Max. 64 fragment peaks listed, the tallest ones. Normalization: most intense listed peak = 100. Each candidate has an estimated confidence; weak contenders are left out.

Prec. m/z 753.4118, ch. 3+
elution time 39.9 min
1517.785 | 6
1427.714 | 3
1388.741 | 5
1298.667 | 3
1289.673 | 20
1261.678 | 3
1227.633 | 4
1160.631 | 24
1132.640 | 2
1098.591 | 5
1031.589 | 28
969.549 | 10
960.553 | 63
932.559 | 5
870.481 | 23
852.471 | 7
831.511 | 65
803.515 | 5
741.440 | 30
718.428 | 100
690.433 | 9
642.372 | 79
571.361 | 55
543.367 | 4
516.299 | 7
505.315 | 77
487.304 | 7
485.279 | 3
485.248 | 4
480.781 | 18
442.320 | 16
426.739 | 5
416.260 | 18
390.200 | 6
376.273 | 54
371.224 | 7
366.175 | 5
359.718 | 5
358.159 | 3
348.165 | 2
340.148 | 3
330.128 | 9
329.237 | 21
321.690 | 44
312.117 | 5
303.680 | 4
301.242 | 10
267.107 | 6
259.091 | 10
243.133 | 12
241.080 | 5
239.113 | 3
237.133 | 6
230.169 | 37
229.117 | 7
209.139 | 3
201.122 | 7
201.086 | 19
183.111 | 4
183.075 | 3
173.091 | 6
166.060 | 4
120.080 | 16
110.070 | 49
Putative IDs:
* (+229.16)-VIEFLEAEEVEVHEK(+229.16) [99%]
PTMs: a TMT 6/10/11-plex tag on the N-terminus and a TMT 6/10/11-plex tag on K15
Chemical formula: C97[13C]8H166N20[15N]2O32
Cleavages seen: 14 of 14
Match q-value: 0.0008
Precursor neutral mass: 2257.214 Da
Fragment assignments:
1517.785 | 6 (b11)
1427.714 | 3 (y10)
1388.741 | 5 (b10)
1298.667 | 3 (y9)
1289.673 | 20 (b9)
1261.678 | 3 (a9)
1227.633 | 4 (y8)
1160.631 | 24 (b8)
1132.640 | 2 (a8)
1098.591 | 5 (y7)
1031.589 | 28 (b7)
969.549 | 10 (y6)
960.553 | 63 (b6)
932.559 | 5 (a6)
870.481 | 23 (y5)
852.471 | 7 (y5-H2O)
831.511 | 65 (b5)
803.515 | 5 (a5)
741.440 | 30 (y4)
718.428 | 100 (b4)
690.433 | 9 (a4)
642.372 | 79 (y3)
571.361 | 55 (b3)
543.367 | 4 (a3)
516.299 | 7 (?)
505.315 | 77 (y2)
487.304 | 7 (y2-H2O)
485.279 | 3 (y6++)
485.248 | 4 (?)
480.781 | 18 (?)
442.320 | 16 (b2)
426.739 | 5 (y5-H2O++)
416.260 | 18 (?)
390.200 | 6 (internal-IEF)
376.273 | 54 (y1)
371.224 | 7 (y4++)
366.175 | 5 (internal-EVH)
359.718 | 5 (?)
358.159 | 3 (internal-EEV)
348.165 | 2 (internal-EVH-H2O)
340.148 | 3 (internal-EEV-H2O)
330.128 | 9 (internal-EAE)
329.237 | 21 (b1)
321.690 | 44 (y3++)
312.117 | 5 (internal-EAE-H2O)
303.680 | 4 (?)
301.242 | 10 (a1)
267.107 | 6 (internal-HE)
259.091 | 10 (internal-EE)
243.133 | 12 (internal-IE)
241.080 | 5 (internal-EE-H2O)
239.113 | 3 (internal-HE-CO)
237.133 | 6 (internal-VH)
230.169 | 37 (whole tag)
229.117 | 7 (internal-EV)
209.139 | 3 (internal-VH-CO)
201.122 | 7 (internal-EV-CO)
201.086 | 19 (internal-EA)
183.111 | 4 (?)
183.075 | 3 (internal-EA-H2O)
173.091 | 6 (internal-EA-CO)
166.060 | 4 (?)
120.080 | 16 (imm(F))
110.070 | 49 (imm(H))

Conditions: The digesting enzyme was trypsin. Tandem mass spectra were obtained by HCD.